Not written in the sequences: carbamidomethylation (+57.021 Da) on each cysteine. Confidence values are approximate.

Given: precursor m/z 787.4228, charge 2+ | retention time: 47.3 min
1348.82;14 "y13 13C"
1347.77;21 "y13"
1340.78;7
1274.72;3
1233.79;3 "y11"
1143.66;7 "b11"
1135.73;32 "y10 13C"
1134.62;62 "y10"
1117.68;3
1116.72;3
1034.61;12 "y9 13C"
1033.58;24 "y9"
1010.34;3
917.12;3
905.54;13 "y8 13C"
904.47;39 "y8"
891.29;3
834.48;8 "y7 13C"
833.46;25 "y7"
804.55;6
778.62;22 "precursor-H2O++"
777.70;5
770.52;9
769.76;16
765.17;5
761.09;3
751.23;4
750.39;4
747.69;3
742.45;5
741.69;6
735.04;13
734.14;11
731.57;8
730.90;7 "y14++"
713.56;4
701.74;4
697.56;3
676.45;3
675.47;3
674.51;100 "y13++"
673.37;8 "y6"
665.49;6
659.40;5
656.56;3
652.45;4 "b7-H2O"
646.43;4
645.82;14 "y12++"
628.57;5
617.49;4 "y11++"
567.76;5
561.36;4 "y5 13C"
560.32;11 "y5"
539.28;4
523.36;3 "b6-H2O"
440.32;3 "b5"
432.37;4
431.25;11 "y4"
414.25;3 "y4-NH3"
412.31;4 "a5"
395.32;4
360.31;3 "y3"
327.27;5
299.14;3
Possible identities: {"IIGGVTEACIEAGKR": 0.99}
Mods: only the fixed ones; Elemental formula: C66H116N20O22S; Calculated mass: 1572.8294 Da; Mass error: +1.1 ppm; Explained intensity: 71%; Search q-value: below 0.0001; Protein's organism: Staphylococcus aureus; Stretches of unproven order: G13-R15

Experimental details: Source organism: Staphylococcus aureus subsp. aureus str. Newman. The sample: strain: Newman; material: cells; medium: chemically defined medium without methionine; treatment: methionine addition after methionine deprivation; dose: 10 mM methionine; time: 60 min after methionine addition; method: Orbitrap Elite, label-free. Digestion protease: trypsin. Which fragmentation method? CID. Fragment tolerance: 0.5 m/z.